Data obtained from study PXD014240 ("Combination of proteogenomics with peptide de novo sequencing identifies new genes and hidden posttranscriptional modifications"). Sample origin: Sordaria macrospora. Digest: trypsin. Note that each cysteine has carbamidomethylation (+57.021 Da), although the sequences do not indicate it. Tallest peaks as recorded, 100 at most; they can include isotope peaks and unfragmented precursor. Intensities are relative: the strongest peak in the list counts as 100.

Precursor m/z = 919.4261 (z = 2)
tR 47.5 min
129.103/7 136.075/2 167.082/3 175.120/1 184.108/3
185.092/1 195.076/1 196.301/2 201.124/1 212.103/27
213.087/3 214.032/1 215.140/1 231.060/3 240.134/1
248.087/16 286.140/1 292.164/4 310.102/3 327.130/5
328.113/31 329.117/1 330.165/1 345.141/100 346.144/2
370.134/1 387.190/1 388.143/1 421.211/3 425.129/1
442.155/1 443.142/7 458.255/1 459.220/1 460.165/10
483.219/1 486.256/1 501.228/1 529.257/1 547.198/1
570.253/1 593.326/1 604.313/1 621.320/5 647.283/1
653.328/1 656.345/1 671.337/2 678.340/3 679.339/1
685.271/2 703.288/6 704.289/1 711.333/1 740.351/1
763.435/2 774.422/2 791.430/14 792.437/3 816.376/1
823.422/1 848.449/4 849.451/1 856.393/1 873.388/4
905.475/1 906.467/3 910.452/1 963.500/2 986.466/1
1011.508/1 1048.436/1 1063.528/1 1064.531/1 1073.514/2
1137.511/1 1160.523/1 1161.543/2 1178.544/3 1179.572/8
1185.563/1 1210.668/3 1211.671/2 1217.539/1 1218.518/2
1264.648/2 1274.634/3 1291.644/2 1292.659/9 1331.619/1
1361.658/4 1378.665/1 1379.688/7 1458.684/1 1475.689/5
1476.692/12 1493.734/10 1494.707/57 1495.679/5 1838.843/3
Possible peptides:
1. YKESLGLGGGTDLSDPND (confidence 98%)
Modified residues: none
Chemical formula: C77H120N20O32
Matched intensity: 65%
Cleavages seen: 13 of 17
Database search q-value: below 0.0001
Protein: Rho GDP-dissociation inhibitor (SMACR_04679, A0A8S8ZS16)
Protein positions: 42-59
Organism: Sordaria macrospora
Observed mass: 1836.838 Da
Residues whose order the peaks leave open: Y1-K2, S4-L5, G10-T11, N17-D18
Peak assignments:
mz,ion
345.141,y(3)
328.113,y(3)-NH3
212.103,internal PN
248.087,y(2)
791.430,b(7)
1476.692,b(15)-NH3
460.165,y(4)
1493.734,b(15)
443.142,y(4)-NH3
1475.689,b(15)-H2O
327.130,y(3)-H2O
621.320,b(5)
848.449,b(8)
1361.658,b(14)-NH3
292.164,b(2)
213.087,internal DP
231.060,y(2)-NH3
792.437,b(7) iso1
184.108,internal PN-CO
1274.634,b(13)-NH3
1178.544,b(12)
678.340,b(6)
421.211,b(3)
136.075,Imm-Y
346.144,y(3) iso1
1291.644,b(13)
1161.543,b(12)-NH3
763.435,a(7)
1063.528,b(11)
905.475,b(9)
185.092,internal DP-CO
849.451,b(8) iso1
547.198,y(5)
442.155,y(4)-H2O
329.117,y(3)-NH3 iso1
201.124,internal SL
1378.665,b(14)
593.326,a(5)
1217.539,y(13)
1160.523,y(12)
330.165,internal ESL
679.339,b(6) iso1
387.190,internal ESLG
1064.531,b(11) iso1